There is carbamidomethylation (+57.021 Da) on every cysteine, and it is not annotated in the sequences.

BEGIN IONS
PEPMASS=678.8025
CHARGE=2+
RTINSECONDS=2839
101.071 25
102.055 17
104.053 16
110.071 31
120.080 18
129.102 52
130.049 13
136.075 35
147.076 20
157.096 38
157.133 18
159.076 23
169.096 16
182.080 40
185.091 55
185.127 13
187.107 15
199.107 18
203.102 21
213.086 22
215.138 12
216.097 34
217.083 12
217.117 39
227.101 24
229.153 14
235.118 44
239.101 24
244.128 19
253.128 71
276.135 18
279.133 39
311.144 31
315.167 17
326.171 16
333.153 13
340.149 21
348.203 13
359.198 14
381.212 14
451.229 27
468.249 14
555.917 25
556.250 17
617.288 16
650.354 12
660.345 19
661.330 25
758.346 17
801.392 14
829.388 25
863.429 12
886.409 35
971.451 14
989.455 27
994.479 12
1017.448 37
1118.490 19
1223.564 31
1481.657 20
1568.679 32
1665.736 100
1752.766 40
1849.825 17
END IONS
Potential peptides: {"GSNRGASQAGMTGY": "90%"}
PTMs: none
Formula: C53H85N19O21S
Calculated monoisotopic mass: 1355.5888 Da
Matched intensity: 21%
Backbone bonds with an ion: 6 of 13
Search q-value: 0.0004
From protein: Transgelin (Tagln, P37804)
Location: 180-193
Organism: Mus musculus
Stretches of unproven order: G1-Q8
Fragment matches: 182.080 = y1 +Y | 239.101 = y2 +G | 340.149 = y3 +T | 758.346 = b8 | 829.388 = b9 +A | 886.409 = b10 +G | 1017.448 = b11 +M | 1118.490 = b12 +T | 801.392 = a9 | 989.455 = a11 | 101.071 = immonium Q | 104.053 = immonium M | 136.075 = immonium Y

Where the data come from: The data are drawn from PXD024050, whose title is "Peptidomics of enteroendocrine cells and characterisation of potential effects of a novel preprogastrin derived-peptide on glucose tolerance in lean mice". Biological source: Mus musculus. Digestion enzyme: none used. Mass spectrometer used: Q Exactive.